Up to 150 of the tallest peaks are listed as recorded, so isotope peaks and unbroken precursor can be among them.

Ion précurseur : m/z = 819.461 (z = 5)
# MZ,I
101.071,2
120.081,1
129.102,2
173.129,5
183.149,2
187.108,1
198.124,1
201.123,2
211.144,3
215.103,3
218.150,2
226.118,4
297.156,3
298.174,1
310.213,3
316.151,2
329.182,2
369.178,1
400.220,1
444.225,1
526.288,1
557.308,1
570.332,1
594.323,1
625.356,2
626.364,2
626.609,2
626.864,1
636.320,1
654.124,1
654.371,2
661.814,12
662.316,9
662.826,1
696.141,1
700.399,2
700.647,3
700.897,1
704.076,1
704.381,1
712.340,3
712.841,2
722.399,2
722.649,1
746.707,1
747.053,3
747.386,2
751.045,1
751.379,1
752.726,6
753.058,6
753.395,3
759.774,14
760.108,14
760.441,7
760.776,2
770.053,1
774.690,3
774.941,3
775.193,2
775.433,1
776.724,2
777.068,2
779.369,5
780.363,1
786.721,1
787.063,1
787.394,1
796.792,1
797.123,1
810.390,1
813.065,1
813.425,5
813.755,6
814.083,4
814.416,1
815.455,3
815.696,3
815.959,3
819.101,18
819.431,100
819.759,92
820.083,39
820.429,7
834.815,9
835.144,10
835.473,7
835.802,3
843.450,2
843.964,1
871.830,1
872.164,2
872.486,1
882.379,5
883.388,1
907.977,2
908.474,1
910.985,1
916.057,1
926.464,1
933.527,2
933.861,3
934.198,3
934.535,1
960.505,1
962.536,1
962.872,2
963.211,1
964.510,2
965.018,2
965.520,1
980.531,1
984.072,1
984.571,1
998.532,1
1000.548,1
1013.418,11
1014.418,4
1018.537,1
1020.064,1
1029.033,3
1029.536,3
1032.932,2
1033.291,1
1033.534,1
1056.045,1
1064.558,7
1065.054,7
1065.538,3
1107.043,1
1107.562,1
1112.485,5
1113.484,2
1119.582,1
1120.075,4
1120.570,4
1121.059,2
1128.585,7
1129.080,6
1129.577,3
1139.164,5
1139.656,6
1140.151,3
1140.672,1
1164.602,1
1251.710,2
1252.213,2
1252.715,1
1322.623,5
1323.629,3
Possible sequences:
1. GFGTVLFLYPLSPAQPQPAAAHAQALRPAKKPQQPQLR, probability 0.60
Observed mass: 4092.269 Da
Matched peaks: y21+++ M+1 760.108; y21+++ 759.774; y23+++ M+1 835.144; y23+++ 834.815; y21+++ M+2 760.441; y23+++ M+2 835.473; y21++ M+1 1139.656; y21++ 1139.164; y26+++ M+1 933.861; y21++ M+2 1140.151; y23+++ M+3 835.802; y26+++ M+2 934.198; y23++ M+1 1252.213; y21+++ M+3 760.776; y23++ 1251.710; y26+++ 933.527; immonium Q 101.071; b7 722.399; y27+++ M+1 962.872; y17++ 984.072; b9 998.532; b7-H2O 704.381; y27+++ M+2 963.211; y17++ M+1 984.571; y27+++ 962.536; b5-H2O 444.225; b6-H2O 557.308; y23++ M+2 1252.715; immonium F 120.081; b9-H2O 980.531; y26+++ M+3 934.535
Probable second peptide in the scan: DVTPLVMCPTEYNR, charge 2, m/z 819.39; its peaks: b2 215.103; b3 316.151; b5 526.288; b6 625.356; y6 779.369; y7 882.379; y8 1013.418; y9 1112.485; y11 1322.623

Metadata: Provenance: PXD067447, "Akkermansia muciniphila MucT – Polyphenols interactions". Sample species: Akkermansia muciniphila ATCC BAA-835. Proteolysis was carried out with trypsin. The spectra come from Orbitrap Exploris 480, and fragmentation was by HCD.